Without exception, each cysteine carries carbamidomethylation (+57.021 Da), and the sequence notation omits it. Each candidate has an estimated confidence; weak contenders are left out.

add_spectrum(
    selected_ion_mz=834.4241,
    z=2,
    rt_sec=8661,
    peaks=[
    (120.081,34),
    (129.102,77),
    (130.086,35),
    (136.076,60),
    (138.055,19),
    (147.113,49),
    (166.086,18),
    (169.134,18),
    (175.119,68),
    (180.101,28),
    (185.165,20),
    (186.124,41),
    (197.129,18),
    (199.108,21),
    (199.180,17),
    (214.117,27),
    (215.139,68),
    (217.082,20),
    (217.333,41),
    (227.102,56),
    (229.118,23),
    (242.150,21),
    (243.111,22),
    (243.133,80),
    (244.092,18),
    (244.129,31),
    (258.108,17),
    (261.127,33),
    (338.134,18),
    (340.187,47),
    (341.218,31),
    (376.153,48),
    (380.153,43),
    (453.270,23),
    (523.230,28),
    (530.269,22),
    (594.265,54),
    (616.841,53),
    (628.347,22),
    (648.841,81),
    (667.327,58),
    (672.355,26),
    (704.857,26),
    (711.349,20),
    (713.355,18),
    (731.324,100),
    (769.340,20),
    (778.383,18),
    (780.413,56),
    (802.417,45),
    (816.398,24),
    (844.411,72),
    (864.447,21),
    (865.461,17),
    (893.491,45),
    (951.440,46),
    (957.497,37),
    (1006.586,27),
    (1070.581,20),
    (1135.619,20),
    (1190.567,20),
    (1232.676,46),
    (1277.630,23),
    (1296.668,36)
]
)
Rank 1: LEEPELLLHANM(+15.99)SR [very strong]
Modified residues: oxidation on M12 | Precursor mass error: -0.7 ppm | Matched intensity: 47% | From protein: Titin isoform X1 (ttn.1, A0AC58GHJ4) | Observed mass: 1666.834 Da | Order not fixed by the main ion series: L1-E2, P4-E5, N11-S13
Interpreted peaks:
731.324,y6
648.841,y11^2
243.133,b2
844.411,y7
215.139,a2
175.119,y1
667.327,y6-64
780.413,y7-64
594.265,y5
616.841,y11-64^2
340.187,internal PEL
1232.676,y11-64
893.491,y8-64
957.497,y8
1296.668,y11
523.230,y4
704.857,y12-17^2
453.270,internal PELL
530.269,y5-64
1135.619,y10-64
711.349,b6
1070.581,y9
713.355,y12^2

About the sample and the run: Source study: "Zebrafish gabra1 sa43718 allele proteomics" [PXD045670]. The sample was obtained from Danio rerio. Conditions of this sample: material: whole brain homogenate. Protease: trypsin. Instrument: Q Exactive.